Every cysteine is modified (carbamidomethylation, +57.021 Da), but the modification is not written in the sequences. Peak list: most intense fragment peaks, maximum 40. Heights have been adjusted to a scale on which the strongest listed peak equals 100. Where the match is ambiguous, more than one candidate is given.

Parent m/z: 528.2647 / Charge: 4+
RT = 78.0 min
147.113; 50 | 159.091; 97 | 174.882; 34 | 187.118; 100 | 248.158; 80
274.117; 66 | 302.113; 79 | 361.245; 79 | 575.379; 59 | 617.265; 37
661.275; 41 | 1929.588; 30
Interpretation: DWIHTNDHSSGVWTILTK
P(correct): 0.90
Could also be: nothing close
Modified residues: none
Chemical formula: C95H140N26O29
Calculated monoisotopic mass: 2109.0280 Da
Precursor error: +0.8 ppm
Matched intensity: 68%
Bonds covered: 5 of 17
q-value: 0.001
Residues the ladder does not order: D1-W2, I3-W13, T14-I15
Annotation:
  147.113 y_1
  159.091 W immonium
  248.158 y_2
  274.117 a_2
  302.113 b_2
  361.245 y_3
  575.379 y_5

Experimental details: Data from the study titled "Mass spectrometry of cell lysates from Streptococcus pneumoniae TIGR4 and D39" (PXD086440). Species listed for the study: Streptococcus pneumoniae TIGR4 and Streptococcus pneumoniae D39. Cell lysates of Streptococcus pneumoniae strains TIGR4, a TIGR4 prp deletion mutant and D39 were fractionated by size-exclusion chromatography to identify an unknown protease. Protein bands from SDS-PAGE of the collected fractions were excised and identified by LC-MS/MS. Protease used: trypsin. The spectra were recorded on Q Exactive HF.